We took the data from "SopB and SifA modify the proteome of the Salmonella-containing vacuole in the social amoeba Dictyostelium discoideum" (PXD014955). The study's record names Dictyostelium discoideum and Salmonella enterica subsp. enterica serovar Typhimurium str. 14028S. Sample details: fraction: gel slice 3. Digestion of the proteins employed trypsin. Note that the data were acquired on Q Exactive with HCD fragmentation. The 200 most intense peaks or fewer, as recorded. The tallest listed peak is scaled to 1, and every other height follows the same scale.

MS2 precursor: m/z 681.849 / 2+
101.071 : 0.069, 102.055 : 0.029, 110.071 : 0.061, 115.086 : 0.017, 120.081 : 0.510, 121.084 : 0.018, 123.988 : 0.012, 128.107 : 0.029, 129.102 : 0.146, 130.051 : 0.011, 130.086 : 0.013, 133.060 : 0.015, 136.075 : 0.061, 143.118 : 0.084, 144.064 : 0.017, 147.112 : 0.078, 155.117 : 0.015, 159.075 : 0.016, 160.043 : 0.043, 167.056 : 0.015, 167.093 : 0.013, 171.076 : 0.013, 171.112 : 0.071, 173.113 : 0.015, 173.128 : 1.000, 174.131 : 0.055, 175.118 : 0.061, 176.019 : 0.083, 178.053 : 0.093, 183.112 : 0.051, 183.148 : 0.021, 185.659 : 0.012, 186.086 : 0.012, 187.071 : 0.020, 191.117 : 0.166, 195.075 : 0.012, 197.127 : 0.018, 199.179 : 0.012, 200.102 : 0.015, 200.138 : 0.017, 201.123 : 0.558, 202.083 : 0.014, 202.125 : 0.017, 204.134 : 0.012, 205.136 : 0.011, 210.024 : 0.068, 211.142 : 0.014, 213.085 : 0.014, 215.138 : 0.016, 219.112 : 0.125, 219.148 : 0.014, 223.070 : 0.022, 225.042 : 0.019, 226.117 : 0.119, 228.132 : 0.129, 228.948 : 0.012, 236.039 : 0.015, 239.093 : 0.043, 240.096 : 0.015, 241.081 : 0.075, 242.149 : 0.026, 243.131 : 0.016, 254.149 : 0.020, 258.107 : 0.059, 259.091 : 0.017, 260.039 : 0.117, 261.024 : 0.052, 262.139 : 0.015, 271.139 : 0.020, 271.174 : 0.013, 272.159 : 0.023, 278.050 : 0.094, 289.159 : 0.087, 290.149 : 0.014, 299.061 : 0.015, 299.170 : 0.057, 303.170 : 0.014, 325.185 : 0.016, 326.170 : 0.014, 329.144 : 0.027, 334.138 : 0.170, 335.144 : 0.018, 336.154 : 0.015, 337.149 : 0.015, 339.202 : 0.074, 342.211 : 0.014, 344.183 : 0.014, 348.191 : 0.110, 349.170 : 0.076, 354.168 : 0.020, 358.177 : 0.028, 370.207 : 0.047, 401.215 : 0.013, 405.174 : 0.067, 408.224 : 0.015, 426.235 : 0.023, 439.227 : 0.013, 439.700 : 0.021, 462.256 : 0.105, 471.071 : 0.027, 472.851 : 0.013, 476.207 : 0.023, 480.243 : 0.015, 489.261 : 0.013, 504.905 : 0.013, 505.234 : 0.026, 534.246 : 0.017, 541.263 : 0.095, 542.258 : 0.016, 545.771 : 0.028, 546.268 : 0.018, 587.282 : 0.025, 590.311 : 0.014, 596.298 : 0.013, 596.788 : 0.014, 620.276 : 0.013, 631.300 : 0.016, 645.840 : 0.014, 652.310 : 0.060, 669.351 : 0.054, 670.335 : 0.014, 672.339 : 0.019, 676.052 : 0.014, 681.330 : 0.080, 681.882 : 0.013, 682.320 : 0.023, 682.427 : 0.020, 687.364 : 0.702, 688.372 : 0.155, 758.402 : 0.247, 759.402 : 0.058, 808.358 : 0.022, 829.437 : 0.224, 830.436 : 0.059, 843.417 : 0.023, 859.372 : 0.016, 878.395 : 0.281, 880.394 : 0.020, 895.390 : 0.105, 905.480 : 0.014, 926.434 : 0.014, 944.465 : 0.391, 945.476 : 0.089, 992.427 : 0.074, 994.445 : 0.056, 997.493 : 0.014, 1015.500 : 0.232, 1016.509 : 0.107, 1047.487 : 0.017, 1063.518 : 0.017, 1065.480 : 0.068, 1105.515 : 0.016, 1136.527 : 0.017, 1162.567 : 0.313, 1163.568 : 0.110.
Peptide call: TVFADAAPQLSDK
Match probability: 99%
Modified residues: none | Calculated monoisotopic mass: 1361.6827 Da | Explained intensity: 66% | Cleavages seen: 11 of 12 | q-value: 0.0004 | Taxon: Dictyostelium discoideum | Observed mass: 1361.683 Da | Order not fixed by the main ion series: T1-V2
Peak annotations: 101.07 is Q immonium; 120.08 is F immonium; 121.08 is F immonium isotope; 129.10 is y1-18; 130.09 is y1-17; 147.11 is y1; 159.08 is int. AD-28; 173.13 is a2; 174.13 is a2 isotope; 183.11 is b2-18; 187.07 is int. AD; 191.12 is int. FA-28; 201.12 is b2; 202.13 is b2 isotope; 219.11 is int. FA; 226.12 is int. PQ; 242.15 is int. QL; 258.11 is int. ADA; 262.14 is y2; 329.14 is int. ADAA; 334.14 is int. FAD; 335.14 is int. FAD isotope; 339.20 is int. PQL; 344.18 is y6^2; 348.19 is b3; 349.17 is y3; 401.22 is b4-18; 405.17 is int. FADA; 426.24 is int. PQLS; 462.26 is y4; 541.26 is int. PQLSD; 587.28 is b6-18; 590.31 is y5; 669.35 is y6-18; 670.34 is y6-17; 687.36 is y6; 688.37 is y6 isotope; 758.40 is y7; 759.40 is y7 isotope; 829.44 is y8; 830.44 is y8 isotope; 944.47 is y9; 945.48 is y9 isotope; 997.49 is b10-17; 1015.50 is y10; 1016.51 is y10 isotope; 1162.57 is y11; 1163.57 is y11 isotope
Another precursor seems to contribute: GAVAAVSFDDFHK [z=2] - 228.13 is b3; 299.17 is b4; 370.21 is b5; 546.27 is y4; 808.36 is y6; 895.39 is y7; 1136.53 is y10